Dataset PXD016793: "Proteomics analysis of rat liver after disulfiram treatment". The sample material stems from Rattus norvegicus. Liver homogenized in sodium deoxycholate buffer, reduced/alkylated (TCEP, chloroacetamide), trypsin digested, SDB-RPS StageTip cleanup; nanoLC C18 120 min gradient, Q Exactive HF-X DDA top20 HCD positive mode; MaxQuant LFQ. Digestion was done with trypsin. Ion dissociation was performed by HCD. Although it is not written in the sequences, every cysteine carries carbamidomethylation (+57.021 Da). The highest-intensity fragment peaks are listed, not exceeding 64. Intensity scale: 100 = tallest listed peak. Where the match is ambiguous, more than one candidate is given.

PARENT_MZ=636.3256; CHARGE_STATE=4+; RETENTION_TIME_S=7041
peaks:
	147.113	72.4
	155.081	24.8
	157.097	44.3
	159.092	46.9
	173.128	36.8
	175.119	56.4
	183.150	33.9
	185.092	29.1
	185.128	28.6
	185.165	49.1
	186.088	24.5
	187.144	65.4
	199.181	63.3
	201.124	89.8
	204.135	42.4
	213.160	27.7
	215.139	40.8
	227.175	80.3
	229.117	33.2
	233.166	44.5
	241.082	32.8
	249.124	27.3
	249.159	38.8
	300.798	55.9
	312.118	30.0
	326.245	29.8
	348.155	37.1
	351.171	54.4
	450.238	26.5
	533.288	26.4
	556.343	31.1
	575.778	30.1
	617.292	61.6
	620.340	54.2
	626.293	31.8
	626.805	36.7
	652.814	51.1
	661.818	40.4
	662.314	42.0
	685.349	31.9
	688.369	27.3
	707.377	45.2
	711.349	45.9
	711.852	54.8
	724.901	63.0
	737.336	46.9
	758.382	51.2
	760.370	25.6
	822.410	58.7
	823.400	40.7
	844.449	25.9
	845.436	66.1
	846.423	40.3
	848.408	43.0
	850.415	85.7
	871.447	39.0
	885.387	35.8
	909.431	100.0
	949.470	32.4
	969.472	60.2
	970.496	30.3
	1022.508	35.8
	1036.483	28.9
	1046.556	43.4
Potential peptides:
* DRDHGGVLWNTAVVISN(+0.98)SGLVM(+15.99)GK (0.98)
Chemical formula: C109H176N32O36S | Monoisotopic mass: 2541.2646 Da | Precursor mass error: +3.4 ppm | Cleavages seen: 16 of 23 | From protein: Beta-ureidopropionase (Upb1, Q03248) | Protein positions: 170-193 | Residues whose order the peaks leave open: D1-V7, G19-L20
Identified fragments: 147.113 = y1 | 204.135 = y2 | 351.171 = y3 | 450.238 = y4 | 620.340 = y6 | 707.377 = y7 | 822.410 = y8 | 909.431 = y9 | 1022.508 = y10 | 737.336 = b7 | 850.415 = b8 | 1036.483 = b9 | 575.778 = b10(2+) | 626.293 = b11(2+) | 661.818 = b12(2+) | 711.349 = b13(2+) | 556.343 = y6-CH4SO | 845.436 = y9-CH4SO | 688.369 = y14-NH3(2+) | 617.292 = b11-H2O(2+) | 652.814 = b12-H2O(2+) | 159.092 = imm(W) | 662.314 = b12(2+) M+1 | 711.852 = b13(2+) M+1